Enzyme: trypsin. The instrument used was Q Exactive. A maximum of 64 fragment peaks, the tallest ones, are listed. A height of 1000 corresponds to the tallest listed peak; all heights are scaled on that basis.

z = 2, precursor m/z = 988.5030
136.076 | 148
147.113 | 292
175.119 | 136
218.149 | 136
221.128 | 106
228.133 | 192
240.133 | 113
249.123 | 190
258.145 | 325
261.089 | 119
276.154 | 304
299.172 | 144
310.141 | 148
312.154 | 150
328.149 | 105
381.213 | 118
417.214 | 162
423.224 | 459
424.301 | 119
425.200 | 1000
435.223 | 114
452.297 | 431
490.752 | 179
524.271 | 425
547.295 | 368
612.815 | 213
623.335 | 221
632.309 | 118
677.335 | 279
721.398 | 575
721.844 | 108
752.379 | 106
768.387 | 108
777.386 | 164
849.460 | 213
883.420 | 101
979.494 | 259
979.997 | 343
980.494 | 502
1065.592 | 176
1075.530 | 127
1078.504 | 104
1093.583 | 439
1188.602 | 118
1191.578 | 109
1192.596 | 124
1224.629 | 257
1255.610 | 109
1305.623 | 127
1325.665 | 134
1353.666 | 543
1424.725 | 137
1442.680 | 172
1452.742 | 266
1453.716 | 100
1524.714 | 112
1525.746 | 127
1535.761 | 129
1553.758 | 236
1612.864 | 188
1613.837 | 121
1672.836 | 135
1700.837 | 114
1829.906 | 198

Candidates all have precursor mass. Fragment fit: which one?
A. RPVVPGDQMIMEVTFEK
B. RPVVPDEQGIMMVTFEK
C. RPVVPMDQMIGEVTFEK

RPVVPGDQMIMEVTFEK, option A. Matched fragment ions of the b and y series: 25 for A, 14 for B and 17 for C.

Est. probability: 0.99
Fragment ions: y(1) (147.113); y(2) (276.154); y(3) (423.224); y(4) (524.271); y(5) (623.335); y(6) (752.379); y(7) (883.420); y(10) (1255.610); y(13) (1524.714); b(4) (452.297); b(7) (721.398); b(8) (849.460); b(9) (980.494); b(9)^2 (490.752); b(10) (1093.583); b(10)^2 (547.295); b(11) (1224.629); b(11)^2 (612.815); b(12) (1353.666); b(12)^2 (677.335); b(13) (1452.742); b(14) (1553.758); b(14)^2 (777.386); b(15) (1700.837); b(16) (1829.906); y(2)-H2O (258.145); b(14)-H2O (1535.761); b(14)-H2O^2 (768.387); a(4) (424.301); a(10) (1065.592); a(12) (1325.665); parent-H2O^2 (979.494); parent-NH3^2 (979.997); int TF-CO (221.128); int TF (249.123); int ME (261.089)